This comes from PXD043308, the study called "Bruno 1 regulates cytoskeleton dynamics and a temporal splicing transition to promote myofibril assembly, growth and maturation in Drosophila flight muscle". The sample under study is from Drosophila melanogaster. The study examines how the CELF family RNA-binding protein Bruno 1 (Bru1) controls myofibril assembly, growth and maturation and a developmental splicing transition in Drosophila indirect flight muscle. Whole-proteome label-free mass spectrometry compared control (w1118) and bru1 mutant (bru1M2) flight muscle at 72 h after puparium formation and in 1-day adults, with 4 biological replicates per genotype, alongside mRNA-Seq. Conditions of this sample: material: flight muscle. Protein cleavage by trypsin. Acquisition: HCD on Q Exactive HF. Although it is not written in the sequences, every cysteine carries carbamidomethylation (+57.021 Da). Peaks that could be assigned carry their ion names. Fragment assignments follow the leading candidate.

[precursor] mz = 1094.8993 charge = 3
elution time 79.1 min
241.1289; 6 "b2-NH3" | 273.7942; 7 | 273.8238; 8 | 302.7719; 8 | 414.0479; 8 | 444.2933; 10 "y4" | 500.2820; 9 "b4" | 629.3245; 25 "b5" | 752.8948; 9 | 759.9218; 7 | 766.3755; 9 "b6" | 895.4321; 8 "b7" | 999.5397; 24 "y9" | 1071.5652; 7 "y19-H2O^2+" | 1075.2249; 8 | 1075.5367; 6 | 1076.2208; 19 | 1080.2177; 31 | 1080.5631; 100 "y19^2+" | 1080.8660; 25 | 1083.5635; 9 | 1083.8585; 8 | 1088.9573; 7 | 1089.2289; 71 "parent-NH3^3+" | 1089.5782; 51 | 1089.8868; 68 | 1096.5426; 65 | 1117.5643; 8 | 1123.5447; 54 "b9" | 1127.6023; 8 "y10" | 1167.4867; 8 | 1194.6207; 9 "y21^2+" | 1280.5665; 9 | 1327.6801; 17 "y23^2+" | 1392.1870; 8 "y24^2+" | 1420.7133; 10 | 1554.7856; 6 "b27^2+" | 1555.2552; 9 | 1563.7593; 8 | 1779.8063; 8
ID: TRIEEHELDLSNLVEQQVQGIQQEIVGR and a sodium ion in place of a proton (+21.982 Da), position not fixed by the fragments (toss-up, 40%)
Precursor neutral mass: 3281.676 Da